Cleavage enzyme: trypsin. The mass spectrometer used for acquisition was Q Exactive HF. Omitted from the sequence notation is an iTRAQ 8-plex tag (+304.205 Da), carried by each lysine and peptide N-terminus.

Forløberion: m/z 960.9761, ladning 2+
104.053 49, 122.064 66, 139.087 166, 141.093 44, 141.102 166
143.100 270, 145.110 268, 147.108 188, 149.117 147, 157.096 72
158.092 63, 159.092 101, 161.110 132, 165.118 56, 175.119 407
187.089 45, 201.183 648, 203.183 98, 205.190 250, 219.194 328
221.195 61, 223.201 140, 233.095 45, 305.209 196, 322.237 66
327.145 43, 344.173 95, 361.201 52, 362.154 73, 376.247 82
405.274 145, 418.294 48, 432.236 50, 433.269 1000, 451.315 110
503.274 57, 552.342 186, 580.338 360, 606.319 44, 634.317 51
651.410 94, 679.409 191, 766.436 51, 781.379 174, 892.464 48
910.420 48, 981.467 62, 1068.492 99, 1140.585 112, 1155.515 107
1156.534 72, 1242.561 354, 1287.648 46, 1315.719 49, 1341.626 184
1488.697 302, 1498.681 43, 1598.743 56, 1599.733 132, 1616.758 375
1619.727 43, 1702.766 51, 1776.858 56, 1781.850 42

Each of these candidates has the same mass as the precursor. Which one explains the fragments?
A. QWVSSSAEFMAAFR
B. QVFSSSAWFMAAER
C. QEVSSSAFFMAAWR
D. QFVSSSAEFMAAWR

D, that is, QFVSSSAEFMAAWR. Totals of matched b and y ions: 3 for A, 10 for B, 10 for C and 19 for D.

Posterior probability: 0.90
Interpreted peaks: 104.053 (immonium M), 158.092 (y1-NH3), 159.092 (immonium W), 175.119 (y1), 344.173 (y2-NH3), 361.201 (y2), 405.274 (a1), 432.236 (y3), 433.269 (b1), 503.274 (y4), 552.342 (a2), 580.338 (b2), 634.317 (y5), 651.410 (a3), 679.409 (b3), 766.436 (b4), 781.379 (y6), 910.420 (y7), 981.467 (y8), 1068.492 (y9), 1140.585 (b8), 1155.515 (y10), 1242.561 (y11), 1287.648 (b9), 1341.626 (y12), 1488.697 (y13)